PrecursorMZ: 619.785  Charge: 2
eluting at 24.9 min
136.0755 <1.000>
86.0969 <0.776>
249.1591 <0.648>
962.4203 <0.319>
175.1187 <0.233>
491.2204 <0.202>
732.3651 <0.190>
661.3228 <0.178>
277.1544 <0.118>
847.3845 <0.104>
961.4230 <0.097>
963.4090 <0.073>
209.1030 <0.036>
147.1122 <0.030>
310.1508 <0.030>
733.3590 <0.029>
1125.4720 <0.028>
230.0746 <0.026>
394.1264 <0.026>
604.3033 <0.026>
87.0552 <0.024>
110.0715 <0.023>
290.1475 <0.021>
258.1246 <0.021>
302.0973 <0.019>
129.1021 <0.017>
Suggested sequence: none found
Measured neutral mass: 1237.555 Da

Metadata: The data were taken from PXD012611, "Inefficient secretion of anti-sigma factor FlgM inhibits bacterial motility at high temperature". The sample is from Escherichia coli. Enzyme used for proteolysis: trypsin. Data were collected on Q Exactive.